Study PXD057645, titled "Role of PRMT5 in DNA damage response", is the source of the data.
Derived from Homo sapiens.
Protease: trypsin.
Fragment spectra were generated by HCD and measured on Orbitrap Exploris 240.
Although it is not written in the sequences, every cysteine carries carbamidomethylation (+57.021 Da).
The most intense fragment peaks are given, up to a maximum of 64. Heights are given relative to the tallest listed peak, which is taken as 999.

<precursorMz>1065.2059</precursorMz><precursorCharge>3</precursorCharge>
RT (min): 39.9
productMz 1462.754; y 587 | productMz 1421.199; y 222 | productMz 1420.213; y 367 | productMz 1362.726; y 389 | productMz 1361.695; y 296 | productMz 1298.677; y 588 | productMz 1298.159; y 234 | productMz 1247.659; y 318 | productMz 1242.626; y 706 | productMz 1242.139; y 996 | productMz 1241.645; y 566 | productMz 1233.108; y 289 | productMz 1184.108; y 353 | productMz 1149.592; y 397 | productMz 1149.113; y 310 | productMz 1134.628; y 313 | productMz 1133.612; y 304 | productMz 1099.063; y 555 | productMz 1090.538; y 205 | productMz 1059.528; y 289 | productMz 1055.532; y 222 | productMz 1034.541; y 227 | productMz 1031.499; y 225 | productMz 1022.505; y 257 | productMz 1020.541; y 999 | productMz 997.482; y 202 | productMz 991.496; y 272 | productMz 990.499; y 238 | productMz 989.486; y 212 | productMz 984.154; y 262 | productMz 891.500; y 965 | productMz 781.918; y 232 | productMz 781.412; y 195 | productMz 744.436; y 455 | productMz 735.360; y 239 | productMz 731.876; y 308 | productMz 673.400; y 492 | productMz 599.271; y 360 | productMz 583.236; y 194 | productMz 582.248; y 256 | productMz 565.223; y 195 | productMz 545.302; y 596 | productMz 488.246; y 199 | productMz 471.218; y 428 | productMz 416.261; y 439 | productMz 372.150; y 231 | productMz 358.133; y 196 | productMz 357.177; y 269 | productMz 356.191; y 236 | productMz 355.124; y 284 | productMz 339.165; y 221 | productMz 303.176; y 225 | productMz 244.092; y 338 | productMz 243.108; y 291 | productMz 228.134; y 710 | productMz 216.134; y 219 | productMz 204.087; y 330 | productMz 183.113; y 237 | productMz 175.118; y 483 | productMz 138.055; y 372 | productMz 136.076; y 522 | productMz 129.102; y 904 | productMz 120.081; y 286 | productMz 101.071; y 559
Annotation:
| m/z | ion |
|---|---|
| 175.118 | y1 |
| 303.176 | y2 |
| 416.261 | y3 |
| 545.302 | y4 |
| 673.400 | y5 |
| 744.436 | y6 |
| 891.500 | y7 |
| 1020.541 | y8 |
| 1133.612 | y9 |
| 1247.659 | y10 |
| 1361.695 | y11 |
| 1462.754 | y12 |
| 731.876 | y12^2 |
| 781.412 | y13^2 |
| 991.496 | y16^2 |
| 1055.532 | y17^2 |
| 1099.063 | y18^2 |
| 1184.108 | y20^2 |
| 1241.645 | y21^2 |
| 1298.159 | y22^2 |
| 228.134 | b2 |
| 356.191 | b3 |
| 471.218 | b4 |
| 599.271 | b5 |
| 997.482 | b9 |
| 1090.538 | y18-17^2 |
| 1233.108 | y21-17^2 |
| 339.165 | b3-17 |
| 582.248 | b5-17 |
| 1022.505 | b18-17^2 |
| 1059.528 | precursor-17^3 |
| 216.134 | internal SK |
| 243.108 | internal NQ |
| 244.092 | internal QD |
| 357.177 | internal DQL |
| 358.133 | internal NQD |
| 372.150 | internal QDQ |
| 101.071 | imm. Q |
| 120.081 | imm. F |
| 136.076 | imm. Y |
| 781.918 | y13^2 13C |
| 1242.139 | y21^2 13C |
Sequence: LNQDQLDAVSKYQEVTNNLEFAKELQR (very high)
Molecular formula: C138H221N39O48
Intensity explained: 69%
Cleavages seen: 22 of 26
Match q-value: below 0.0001
Observed mass: 3192.596 Da